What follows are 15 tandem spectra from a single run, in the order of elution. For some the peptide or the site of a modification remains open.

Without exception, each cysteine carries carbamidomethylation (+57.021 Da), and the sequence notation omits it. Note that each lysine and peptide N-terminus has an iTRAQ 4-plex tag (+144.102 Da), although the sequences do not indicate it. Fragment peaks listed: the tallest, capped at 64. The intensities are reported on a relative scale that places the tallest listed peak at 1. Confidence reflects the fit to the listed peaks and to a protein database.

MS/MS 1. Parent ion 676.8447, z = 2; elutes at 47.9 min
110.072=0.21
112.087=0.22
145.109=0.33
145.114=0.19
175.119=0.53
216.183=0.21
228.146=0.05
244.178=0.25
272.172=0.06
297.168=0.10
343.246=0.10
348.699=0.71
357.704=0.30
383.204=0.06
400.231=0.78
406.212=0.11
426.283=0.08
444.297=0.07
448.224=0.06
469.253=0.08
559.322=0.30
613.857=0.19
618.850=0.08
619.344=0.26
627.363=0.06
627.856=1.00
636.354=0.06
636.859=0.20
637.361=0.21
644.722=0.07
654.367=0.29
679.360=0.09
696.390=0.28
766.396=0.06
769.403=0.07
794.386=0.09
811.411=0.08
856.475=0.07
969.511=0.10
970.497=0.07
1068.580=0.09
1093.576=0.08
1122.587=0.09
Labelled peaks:
112.087: imm(R-NH3)
145.109: whole tag
175.119: y1
216.183: a1
244.178: b1
272.172: y2
383.204: y3-NH3
400.231: y3
Top candidate: VY(ph)RPAAAQPR - 0.30 or other - 0.70

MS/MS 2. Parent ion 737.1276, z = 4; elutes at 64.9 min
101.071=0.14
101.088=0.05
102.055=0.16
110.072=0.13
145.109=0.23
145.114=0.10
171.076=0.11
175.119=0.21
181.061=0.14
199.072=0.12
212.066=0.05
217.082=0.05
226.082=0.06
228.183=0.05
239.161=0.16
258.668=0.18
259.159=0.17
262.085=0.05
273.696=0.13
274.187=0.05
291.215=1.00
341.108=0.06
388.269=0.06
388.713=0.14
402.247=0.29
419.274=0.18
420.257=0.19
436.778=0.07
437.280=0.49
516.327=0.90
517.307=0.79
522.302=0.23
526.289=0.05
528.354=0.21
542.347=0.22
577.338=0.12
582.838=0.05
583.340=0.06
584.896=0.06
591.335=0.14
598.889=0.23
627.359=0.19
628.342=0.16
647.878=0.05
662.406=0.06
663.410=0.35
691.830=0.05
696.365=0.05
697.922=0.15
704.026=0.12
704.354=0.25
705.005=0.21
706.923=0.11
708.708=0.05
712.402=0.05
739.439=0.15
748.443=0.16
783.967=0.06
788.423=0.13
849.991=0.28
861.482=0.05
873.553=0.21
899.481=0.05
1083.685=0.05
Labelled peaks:
101.071: imm(Q)
102.055: imm(E)
145.109: whole tag
259.159: y3^2
274.187: y1-NH3
291.215: y1
402.247: b3
420.257: y2
517.307: y3
522.302: y8-NH3^2
Top candidate: AVSVSCMSEFQRLMDVSPFLPEK - 0.60 or other - 0.40

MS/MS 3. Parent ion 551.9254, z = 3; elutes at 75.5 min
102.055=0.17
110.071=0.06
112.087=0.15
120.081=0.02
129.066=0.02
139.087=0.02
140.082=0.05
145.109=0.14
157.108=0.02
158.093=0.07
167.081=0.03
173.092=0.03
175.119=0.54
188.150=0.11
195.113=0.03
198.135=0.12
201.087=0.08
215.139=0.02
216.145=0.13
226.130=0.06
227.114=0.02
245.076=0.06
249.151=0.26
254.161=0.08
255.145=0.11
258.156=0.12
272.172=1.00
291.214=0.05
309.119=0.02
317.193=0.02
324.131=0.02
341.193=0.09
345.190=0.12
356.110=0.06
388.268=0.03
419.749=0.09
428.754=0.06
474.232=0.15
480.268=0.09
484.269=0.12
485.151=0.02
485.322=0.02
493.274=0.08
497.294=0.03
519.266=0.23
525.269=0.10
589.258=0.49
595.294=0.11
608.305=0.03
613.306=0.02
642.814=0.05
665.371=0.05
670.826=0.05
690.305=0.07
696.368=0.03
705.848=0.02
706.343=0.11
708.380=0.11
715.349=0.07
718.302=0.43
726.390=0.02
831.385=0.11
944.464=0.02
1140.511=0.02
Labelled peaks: no ion series assigned
Top candidate: unidentified

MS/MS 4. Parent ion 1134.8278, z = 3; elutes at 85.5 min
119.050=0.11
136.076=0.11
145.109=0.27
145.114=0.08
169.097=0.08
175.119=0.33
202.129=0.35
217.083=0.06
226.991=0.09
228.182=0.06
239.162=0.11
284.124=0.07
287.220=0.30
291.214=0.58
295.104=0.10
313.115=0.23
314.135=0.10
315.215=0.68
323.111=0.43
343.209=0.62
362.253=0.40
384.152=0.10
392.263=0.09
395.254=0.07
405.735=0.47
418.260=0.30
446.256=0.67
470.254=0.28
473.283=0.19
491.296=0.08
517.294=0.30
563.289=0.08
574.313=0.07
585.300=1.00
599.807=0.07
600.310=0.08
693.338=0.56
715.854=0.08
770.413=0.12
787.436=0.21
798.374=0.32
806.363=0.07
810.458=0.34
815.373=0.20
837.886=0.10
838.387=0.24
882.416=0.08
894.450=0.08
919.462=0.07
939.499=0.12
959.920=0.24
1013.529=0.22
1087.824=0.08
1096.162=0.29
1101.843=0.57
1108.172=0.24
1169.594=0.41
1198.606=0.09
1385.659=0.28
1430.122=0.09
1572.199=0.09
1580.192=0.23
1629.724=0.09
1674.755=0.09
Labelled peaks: no ion series assigned
Top candidate: no peptide assigned

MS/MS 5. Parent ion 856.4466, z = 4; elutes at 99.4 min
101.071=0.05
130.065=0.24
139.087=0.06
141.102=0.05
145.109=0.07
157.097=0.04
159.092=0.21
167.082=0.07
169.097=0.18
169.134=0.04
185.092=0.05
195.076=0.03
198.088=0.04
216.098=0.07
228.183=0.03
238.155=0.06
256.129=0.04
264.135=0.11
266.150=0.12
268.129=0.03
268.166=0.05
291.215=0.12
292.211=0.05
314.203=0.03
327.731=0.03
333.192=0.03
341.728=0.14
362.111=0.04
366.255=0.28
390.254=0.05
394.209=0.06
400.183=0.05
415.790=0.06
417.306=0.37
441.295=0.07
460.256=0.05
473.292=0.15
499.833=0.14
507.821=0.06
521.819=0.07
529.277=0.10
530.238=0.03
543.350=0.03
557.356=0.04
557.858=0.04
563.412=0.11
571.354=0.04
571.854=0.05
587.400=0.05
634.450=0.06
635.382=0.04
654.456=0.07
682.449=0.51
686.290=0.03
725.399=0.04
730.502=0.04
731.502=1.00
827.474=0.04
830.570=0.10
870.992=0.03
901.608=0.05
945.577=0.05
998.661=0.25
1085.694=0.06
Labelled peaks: no ion series assigned
Top candidate: not identified

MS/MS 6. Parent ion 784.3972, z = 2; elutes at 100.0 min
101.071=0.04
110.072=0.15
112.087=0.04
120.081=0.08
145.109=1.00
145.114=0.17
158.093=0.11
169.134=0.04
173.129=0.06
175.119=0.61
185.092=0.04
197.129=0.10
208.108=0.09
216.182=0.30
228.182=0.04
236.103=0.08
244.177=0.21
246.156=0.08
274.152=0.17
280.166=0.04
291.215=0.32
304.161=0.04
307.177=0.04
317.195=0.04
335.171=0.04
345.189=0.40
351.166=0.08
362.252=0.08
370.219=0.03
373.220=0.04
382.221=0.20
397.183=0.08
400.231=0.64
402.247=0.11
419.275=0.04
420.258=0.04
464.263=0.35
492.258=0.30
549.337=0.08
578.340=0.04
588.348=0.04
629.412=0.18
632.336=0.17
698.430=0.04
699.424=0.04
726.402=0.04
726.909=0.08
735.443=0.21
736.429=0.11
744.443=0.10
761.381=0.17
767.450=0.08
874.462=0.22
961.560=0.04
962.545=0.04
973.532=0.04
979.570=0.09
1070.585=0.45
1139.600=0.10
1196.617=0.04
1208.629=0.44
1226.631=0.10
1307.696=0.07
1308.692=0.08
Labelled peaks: no ion series assigned
Top candidate: unknown

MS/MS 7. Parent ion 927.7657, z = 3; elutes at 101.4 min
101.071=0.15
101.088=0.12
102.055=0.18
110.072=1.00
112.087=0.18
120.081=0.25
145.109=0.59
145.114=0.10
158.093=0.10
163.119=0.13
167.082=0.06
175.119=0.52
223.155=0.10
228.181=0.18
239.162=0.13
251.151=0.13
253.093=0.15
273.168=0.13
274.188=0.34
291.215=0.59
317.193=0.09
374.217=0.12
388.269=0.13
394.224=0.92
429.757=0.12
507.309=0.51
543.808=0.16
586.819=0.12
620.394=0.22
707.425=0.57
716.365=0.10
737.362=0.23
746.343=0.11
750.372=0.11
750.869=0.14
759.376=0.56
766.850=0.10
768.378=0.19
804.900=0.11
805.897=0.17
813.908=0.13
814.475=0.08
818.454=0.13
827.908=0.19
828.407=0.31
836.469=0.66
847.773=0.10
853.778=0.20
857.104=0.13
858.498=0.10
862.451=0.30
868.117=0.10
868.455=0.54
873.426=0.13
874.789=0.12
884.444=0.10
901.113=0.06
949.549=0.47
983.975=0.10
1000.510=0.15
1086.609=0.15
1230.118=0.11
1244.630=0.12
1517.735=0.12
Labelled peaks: no ion series assigned
Top candidate: no reliable match

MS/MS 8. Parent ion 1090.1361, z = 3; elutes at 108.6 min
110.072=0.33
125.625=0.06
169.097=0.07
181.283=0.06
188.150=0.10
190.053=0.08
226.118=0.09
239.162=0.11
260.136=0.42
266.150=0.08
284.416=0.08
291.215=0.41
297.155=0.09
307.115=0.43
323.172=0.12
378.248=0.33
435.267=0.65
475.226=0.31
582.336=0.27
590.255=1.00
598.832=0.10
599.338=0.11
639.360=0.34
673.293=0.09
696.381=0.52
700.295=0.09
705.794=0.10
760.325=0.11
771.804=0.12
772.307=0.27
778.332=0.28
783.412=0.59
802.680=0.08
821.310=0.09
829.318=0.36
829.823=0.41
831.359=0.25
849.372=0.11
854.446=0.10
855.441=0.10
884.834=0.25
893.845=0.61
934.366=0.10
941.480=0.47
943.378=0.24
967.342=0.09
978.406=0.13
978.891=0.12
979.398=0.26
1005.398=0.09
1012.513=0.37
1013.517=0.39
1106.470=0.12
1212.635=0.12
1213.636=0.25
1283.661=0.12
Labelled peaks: no ion series assigned
Top candidate: unknown

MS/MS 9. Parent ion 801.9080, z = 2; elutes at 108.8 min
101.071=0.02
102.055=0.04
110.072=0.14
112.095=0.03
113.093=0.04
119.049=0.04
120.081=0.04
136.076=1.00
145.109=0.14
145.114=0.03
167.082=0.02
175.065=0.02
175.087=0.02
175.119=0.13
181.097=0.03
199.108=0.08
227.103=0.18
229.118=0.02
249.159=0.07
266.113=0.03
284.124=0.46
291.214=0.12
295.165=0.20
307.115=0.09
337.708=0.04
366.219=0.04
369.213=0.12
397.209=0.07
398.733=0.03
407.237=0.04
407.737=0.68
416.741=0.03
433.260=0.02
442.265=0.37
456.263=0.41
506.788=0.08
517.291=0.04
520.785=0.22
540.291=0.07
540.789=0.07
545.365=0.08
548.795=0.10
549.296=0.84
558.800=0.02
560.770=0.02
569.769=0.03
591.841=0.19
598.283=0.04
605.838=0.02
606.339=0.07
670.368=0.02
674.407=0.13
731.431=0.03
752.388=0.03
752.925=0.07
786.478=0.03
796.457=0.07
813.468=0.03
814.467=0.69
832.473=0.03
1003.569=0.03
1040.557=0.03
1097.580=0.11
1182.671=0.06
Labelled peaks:
101.071: imm(Q)
102.055: imm(E)
136.076: imm(Y)
145.109: whole tag
199.108: int(PE-CO)
227.103: int(PE)
266.113: int(PEG-H2O)
284.124: int(PEG)
295.165: y2
397.209: int(PEGL)
407.737: b5-H3PO4^2
456.263: b6-H3PO4^2
520.785: b7-H3PO4^2
545.365: b2
549.296: b8-H3PO4^2
560.770: b7-H2O^2
569.769: b7^2
598.283: b8^2
605.838: b9-H3PO4^2
674.407: b3
731.431: b4
814.467: b5-H3PO4
1040.557: b7-H3PO4
1097.580: b8-H3PO4
Top candidate: KQEGT(ph)PEGLYL - 0.95

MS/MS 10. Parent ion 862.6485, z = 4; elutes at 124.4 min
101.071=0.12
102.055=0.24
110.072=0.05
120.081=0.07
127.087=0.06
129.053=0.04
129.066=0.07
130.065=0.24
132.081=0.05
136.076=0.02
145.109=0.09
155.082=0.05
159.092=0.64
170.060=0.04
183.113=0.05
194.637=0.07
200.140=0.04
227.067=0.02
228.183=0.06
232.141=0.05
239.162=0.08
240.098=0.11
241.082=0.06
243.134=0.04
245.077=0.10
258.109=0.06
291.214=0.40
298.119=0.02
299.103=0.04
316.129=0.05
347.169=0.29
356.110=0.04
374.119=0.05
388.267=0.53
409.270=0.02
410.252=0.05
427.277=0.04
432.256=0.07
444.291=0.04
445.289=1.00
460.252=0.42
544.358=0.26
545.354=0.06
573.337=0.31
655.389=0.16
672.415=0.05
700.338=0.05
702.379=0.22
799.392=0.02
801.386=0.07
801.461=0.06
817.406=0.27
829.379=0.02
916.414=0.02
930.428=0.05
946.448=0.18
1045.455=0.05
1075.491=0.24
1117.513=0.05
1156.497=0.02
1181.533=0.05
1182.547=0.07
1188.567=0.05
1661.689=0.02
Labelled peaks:
101.071: imm(Q)
102.055: imm(E)
127.087: int(GP-CO)
145.109: whole tag
155.082: int(GP)
159.092: imm(W)
194.637: y2^2
227.067: int(ED-H2O)
232.141: b1
240.098: int(EQ-H2O)
243.134: int(IE)
245.077: int(ED)
258.109: int(EQ)
291.214: y1
298.119: int(EW-H2O)
316.129: int(EW)
347.169: b2
356.110: int(EDE-H2O)
374.119: int(EDE)
388.267: y2
427.277: y3-H2O
432.256: a3
445.289: y3
460.252: b3
544.358: y4
573.337: b4
655.389: y5-NH3
672.415: y5
702.379: b5
799.392: b6-H2O
801.461: y6
817.406: b6
946.448: b7
1075.491: b8
1181.533: b19-H3PO4^2
1188.567: b9
Top candidate: SDLIEDEELEDT(ph)GKGSEDEWEQVGPK with an M+1 precursor - 0.90

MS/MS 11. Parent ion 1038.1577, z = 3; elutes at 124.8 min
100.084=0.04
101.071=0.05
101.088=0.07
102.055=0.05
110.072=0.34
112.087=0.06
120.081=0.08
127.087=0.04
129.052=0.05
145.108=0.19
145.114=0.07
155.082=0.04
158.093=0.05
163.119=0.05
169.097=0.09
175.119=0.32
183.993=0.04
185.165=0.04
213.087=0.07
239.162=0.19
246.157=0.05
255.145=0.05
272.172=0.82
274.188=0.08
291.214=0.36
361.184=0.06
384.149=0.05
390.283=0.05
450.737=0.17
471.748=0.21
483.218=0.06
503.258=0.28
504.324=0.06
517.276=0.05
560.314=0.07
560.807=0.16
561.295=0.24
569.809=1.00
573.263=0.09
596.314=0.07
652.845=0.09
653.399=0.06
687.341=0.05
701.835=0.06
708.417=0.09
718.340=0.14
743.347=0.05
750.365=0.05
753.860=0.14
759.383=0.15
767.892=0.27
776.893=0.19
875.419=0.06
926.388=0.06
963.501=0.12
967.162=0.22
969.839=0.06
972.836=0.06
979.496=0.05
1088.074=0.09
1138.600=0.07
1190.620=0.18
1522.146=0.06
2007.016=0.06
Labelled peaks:
102.055: imm(E)
112.087: imm(R-NH3)
145.108: whole tag
158.093: y1-NH3
175.119: y1
255.145: y2-NH3
272.172: y2
361.184: b2
471.748: b7^2
569.809: b9-H3PO4^2
573.263: b4
701.835: b11-H2O^2
750.365: b12-H2O^2
767.892: b13-H3PO4^2
979.496: b16^2
1088.074: b19-H3PO4^2
1138.600: b9-H3PO4
Top candidate: SEPDRGRLT(ph)PSPDIIVLSDNEASS(ph)PR - 0.65 or SEPDRGRLT(ph)PSPDIIVLS(ph)DNEASSPR - 0.15 or other - 0.20
The site of the modification is ambiguous.

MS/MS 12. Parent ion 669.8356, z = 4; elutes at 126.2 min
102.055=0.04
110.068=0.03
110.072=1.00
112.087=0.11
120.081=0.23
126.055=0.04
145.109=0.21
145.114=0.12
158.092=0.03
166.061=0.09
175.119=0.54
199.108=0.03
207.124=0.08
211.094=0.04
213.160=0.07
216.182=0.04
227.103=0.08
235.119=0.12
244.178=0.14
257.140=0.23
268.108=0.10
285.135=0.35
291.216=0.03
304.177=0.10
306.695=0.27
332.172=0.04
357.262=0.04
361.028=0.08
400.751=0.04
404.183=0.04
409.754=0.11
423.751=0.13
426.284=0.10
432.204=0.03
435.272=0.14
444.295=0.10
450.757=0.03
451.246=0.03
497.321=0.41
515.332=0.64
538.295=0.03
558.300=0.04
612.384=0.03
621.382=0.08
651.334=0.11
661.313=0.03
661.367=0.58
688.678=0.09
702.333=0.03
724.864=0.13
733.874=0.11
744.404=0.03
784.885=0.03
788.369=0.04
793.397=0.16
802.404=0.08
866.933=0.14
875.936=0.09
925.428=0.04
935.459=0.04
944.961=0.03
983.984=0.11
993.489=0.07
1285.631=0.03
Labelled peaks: no ion series assigned
Top candidate: unknown

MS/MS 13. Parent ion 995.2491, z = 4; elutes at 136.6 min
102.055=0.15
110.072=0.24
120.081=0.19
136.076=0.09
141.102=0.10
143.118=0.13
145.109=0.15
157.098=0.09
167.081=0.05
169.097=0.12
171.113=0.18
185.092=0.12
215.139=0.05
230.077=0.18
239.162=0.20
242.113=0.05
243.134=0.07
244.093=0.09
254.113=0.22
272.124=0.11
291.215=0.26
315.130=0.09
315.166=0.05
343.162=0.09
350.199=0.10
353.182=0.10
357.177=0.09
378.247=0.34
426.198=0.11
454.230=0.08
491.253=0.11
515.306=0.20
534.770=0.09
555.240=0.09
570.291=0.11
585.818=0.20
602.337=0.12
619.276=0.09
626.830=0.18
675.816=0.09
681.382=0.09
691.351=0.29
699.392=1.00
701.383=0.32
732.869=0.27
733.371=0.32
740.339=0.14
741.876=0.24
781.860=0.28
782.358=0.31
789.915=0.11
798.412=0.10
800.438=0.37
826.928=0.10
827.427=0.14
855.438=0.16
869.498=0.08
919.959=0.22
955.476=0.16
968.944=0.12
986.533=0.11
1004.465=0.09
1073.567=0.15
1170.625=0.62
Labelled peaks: no ion series assigned
Top candidate: none found

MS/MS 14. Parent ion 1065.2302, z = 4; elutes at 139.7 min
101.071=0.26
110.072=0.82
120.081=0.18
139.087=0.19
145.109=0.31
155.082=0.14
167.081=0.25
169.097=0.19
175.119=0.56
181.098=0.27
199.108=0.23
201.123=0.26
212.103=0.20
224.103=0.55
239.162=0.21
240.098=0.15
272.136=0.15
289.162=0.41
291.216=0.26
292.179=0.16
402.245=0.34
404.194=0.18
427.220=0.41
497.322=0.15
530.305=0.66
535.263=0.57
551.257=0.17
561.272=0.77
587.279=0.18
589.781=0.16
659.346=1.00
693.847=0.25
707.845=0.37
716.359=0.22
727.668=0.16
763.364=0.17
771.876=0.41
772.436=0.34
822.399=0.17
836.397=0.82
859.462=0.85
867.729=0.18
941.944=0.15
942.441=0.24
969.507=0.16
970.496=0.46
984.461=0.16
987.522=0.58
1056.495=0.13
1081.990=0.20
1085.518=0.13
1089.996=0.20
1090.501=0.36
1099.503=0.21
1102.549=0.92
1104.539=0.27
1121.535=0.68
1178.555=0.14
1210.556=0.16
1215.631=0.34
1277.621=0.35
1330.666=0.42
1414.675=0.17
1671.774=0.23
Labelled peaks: no ion series assigned
Top candidate: not identified

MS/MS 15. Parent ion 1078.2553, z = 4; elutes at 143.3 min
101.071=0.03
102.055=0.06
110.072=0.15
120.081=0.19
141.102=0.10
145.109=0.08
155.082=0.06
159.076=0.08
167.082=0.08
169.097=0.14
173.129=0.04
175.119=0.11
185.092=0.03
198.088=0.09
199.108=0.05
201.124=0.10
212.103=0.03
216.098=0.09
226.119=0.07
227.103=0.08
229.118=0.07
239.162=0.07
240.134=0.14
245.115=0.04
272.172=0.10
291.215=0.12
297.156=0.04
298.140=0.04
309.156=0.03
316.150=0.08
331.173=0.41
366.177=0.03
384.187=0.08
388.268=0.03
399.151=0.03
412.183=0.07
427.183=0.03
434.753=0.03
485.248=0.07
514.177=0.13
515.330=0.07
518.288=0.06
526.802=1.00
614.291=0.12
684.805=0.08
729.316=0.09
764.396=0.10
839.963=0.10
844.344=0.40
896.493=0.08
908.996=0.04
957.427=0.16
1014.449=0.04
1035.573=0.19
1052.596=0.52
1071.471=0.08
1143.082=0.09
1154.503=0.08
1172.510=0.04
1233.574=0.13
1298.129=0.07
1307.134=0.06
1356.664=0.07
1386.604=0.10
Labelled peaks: no ion series assigned
Top candidate: none found

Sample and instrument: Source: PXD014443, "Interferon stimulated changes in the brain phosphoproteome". Source organism: Mus musculus. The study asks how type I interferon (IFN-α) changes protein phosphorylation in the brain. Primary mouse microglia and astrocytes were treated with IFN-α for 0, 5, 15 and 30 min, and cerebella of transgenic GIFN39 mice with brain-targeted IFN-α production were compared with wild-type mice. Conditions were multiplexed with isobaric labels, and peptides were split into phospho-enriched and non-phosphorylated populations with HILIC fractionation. The sample: material: primary astrocytes; extract: singly phosphorylated peptides; fraction: 2. enzyme=trypsin. Measured on Q Exactive.